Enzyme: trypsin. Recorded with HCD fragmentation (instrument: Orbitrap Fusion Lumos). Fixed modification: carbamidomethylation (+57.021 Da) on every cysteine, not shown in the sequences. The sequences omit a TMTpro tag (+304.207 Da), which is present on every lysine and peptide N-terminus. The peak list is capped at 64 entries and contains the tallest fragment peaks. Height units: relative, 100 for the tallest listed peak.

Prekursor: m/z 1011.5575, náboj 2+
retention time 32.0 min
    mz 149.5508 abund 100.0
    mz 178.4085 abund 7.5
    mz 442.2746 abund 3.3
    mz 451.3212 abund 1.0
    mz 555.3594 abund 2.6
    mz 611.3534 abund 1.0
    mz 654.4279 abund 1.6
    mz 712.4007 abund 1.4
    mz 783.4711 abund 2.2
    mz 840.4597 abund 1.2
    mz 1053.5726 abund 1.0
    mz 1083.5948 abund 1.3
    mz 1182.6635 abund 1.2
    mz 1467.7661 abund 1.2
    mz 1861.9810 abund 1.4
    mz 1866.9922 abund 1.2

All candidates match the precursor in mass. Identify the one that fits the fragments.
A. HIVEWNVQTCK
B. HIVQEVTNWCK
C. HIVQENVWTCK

(A)

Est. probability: 90%
Fragment assignments: {"y1": 451.3212, "y2": 611.3534, "y3": 712.4007, "y4": 840.4597, "y6": 1053.5726, "y9": 1467.7661, "b1": 442.2746, "b2": 555.3594, "b3": 654.4279, "b4": 783.4711, "b6": 1083.5948, "b7": 1182.6635}